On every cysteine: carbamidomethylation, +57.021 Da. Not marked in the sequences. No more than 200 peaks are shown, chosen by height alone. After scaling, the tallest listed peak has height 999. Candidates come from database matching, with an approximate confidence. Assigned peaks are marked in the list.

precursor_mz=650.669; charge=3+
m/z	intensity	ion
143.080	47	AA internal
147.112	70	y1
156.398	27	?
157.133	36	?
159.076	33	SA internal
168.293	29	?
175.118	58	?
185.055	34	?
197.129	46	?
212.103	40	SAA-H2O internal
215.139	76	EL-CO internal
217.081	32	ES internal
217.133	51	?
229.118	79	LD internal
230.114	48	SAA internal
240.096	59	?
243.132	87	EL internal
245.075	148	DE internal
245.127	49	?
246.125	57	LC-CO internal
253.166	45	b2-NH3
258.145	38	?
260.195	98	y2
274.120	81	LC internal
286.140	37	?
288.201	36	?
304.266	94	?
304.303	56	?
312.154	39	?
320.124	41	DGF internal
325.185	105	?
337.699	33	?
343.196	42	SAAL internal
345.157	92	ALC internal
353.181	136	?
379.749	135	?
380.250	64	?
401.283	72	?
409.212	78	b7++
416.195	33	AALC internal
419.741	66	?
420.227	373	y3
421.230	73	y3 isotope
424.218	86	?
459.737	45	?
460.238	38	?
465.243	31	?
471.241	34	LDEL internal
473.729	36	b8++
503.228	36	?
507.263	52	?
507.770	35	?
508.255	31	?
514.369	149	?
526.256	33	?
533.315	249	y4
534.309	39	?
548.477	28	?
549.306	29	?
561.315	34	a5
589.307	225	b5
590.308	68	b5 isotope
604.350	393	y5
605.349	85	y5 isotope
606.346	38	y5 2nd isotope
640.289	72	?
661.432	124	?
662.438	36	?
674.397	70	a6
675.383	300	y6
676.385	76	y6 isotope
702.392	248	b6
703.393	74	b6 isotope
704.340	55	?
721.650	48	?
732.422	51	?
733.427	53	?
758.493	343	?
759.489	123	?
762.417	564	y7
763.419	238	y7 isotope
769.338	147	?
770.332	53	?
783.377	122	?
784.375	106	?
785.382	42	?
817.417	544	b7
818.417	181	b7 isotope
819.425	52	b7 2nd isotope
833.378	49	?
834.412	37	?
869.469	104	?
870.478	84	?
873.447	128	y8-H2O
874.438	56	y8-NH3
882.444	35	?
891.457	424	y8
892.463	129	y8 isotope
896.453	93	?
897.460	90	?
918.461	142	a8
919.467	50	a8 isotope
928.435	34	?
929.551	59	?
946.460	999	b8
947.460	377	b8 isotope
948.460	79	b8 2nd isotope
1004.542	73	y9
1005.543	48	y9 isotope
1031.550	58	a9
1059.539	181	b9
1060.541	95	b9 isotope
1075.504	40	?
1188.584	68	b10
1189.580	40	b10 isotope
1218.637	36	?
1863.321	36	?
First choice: IRDGFLDELESAALCLK, probability 99%
Formula: C85H140N22O28S
Intensity explained: 67%
Bond coverage: 12 of 16
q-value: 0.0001
From protein: HEAT repeat-containing protein (TGGT1_231600, A0A125YHR1)
Protein's organism: Toxoplasma gondii
Measured neutral mass: 1948.985 Da

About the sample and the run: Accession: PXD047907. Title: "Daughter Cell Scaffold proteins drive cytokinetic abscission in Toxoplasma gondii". The sample originates from Toxoplasma gondii GT1. Tachyzoite lysates immunoprecipitated with anti-HA (Protein A beads); inputs urea/trypsin digested, IPs digested with iST kit (Trypsin/LysC); nanoLC C18 90 min gradient on Q Exactive HF, DDA top20 HCD. The sample: material: tachyzoites. The proteins underwent trypsin digestion.